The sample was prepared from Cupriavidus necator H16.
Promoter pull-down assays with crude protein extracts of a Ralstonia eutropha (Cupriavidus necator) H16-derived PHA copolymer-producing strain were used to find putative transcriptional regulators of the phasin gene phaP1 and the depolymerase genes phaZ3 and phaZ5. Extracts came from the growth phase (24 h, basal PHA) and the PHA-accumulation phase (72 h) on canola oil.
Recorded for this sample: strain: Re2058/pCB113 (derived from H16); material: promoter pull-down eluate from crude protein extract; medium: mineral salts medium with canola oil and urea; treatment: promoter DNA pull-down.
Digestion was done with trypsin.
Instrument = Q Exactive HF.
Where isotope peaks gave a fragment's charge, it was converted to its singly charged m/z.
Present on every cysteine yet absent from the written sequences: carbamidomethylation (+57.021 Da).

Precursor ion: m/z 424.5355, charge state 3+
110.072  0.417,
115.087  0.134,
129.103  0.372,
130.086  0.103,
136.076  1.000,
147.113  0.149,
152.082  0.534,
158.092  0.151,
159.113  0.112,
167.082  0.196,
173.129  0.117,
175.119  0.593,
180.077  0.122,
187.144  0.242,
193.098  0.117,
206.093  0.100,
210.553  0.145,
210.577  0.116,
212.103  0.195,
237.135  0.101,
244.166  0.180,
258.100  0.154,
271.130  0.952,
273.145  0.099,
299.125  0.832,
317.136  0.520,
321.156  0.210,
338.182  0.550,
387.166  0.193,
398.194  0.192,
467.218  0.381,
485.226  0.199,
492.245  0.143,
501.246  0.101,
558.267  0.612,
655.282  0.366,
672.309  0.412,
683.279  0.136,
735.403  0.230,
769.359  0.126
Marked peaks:
175.12 y1 +R
338.18 y2 +Y
501.25 y3 +Y
558.27 y4 +G
672.31 y5 +N
769.36 y6 +P
180.08 b1 +(+42.01)-H
317.14 b2 +H
158.09 y1-NH3
321.16 y2-NH3
655.28 y5-NH3
299.13 b2-H2O
398.19 b3-H2O
485.23 b4-H2O
152.08 a1
212.10 internal PN
237.14 internal HV
110.07 Imm-H
136.08 Imm-Y
Top hit: (+42.01)-HHVSPNGYYR
Match confidence: very likely, 90%
Molecular formula: C57H78N18O16
Calculated mass: 1270.5843 Da
Share of listed intensity explained: 62%
Cleavages seen: 8 of 9
Taxon: Cupriavidus necator
Precursor neutral mass: 1270.585 Da
Order not shown by the fragments: V3-S4